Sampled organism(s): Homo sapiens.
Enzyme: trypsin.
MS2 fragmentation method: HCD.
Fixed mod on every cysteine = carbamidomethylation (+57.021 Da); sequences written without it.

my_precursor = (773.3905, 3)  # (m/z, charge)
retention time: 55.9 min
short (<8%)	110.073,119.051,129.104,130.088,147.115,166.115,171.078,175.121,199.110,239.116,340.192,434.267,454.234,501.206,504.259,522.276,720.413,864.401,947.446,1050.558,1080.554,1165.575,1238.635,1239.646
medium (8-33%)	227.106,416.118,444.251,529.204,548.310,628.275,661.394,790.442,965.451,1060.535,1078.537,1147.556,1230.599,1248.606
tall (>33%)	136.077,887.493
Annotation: 147.115 = y1, 434.267 = y4, 548.310 = y5, 661.394 = y6, 790.442 = y7, 887.493 = y8, 444.251 = y8++, 1050.558 = y9, 1238.635 = y11, 1080.554 = b9, 129.104 = y1-H2O, 130.088 = y1-NH3, 199.110 = PE-CO internal, 227.106 = PE internal, 239.116 = HT internal, 340.192 = PEL internal, 454.234 = PELN internal, 110.073 = immonium H, 136.077 = immonium Y, 1239.646 = y11 isotope
Putative peptide: [Acetyl]-EMDIVVHTLSTYPELNSSIK [90%]
Modifications: acetylation on the N-terminus | Elemental formula: C102H164N24O35S | Matched intensity: 66% | Bond coverage: 8 of 19 | Precursor neutral mass: 2317.150 Da